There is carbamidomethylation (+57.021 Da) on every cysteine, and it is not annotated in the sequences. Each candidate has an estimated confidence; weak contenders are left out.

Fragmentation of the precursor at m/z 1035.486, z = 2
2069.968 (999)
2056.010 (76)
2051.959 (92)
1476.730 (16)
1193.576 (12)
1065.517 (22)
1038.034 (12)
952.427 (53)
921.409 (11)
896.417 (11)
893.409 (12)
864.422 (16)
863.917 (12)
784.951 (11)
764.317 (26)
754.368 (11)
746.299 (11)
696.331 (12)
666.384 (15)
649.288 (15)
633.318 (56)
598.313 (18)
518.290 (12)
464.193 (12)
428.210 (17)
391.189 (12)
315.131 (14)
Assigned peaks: {"y4": 518.290, "y5": 633.318, "y8": 952.427, "y9": 1065.517, "y10": 1193.576, "y15++": 863.917, "b7": 764.317, "b7-H2O": 746.299, "p": 2069.968, "y15++ 13C": 864.422}
Best match: EVDGYEALQLGFDDKNEK
Confidence in the match: highly likely
Other possibilities: none
Mods: none
Chemical formula: C90H136N22O34
Matched intensity: 77%
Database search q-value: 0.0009
Observed mass: 2068.957 Da
Cleavage: one end was not made by the enzyme
Residues the ladder does not order: E1-D3, G4-A7, G11-D13, K15-K18

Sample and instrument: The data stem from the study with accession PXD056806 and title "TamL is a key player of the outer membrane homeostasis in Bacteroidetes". Species sampled: Flavobacterium johnsoniae. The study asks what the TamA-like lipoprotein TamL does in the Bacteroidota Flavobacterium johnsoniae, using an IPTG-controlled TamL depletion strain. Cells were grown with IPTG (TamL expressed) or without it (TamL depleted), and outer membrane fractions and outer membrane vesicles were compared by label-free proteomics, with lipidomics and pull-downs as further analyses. The sample: medium: CYE medium. The peptides come from proteins digested with trypsin. Data were collected on timsTOF Pro.